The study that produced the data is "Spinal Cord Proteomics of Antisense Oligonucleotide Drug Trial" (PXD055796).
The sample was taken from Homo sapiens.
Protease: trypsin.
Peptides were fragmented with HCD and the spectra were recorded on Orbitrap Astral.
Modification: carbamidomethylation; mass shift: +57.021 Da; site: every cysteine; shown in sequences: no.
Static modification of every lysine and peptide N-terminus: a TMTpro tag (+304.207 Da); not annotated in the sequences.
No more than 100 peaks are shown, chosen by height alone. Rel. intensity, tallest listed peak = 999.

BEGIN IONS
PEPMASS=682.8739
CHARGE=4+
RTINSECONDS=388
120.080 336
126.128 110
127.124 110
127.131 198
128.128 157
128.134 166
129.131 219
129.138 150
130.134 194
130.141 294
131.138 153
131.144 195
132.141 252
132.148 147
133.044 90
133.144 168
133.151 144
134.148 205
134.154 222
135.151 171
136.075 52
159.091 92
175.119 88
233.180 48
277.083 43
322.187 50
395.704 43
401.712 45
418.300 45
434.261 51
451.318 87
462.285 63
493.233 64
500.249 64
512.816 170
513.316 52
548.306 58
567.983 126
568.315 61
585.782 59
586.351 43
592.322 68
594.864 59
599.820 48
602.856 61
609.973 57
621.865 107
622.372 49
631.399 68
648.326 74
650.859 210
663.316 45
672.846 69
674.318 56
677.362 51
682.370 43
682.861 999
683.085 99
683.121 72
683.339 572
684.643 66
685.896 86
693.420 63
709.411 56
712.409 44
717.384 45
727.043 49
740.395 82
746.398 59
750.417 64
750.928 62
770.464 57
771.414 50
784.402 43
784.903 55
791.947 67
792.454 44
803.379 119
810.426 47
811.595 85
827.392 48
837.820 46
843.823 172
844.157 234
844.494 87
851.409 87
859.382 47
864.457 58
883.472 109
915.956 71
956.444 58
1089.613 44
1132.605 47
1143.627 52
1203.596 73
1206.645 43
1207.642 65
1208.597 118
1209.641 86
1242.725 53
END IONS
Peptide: KAESFAQEM(ox)FIEQNK
Estimated probability: 0.98
Other contenders: none in contention
Formula: C103[13C]21H197N23[15N]6O36S; Calculated monoisotopic mass: 2727.4723 Da; Share of listed intensity explained: 41%; Bond coverage: 7 of 14; Protein match: Shootin-1 (SHTN1, A0MZ66); Protein positions: 230-244; Organism: Homo sapiens; Observed mass: 2727.466 Da; Order not shown by the fragments: K1-S4, M9-E12, Q13-N14
Ions assigned: y_1 (451.318), y_3 (693.420), b_4++ (512.816), b_5++ (586.351), b_6 (1242.725), b_6++ (621.865), b_7++ (685.896), b_8++ (750.417), immonium F (120.080), tag reporter (126.128), tag reporter (127.124), tag reporter (127.131), tag reporter (128.128), tag reporter (128.134), tag reporter (129.131), tag reporter (129.138), tag reporter (130.134), tag reporter (130.141), tag reporter (131.138), tag reporter (131.144), tag reporter (132.141), tag reporter (132.148), tag reporter (133.144), tag reporter (133.151), tag reporter (134.148), tag reporter (134.154), tag reporter (135.151), b_4++ 13C (513.316), b_6++ 13C (622.372)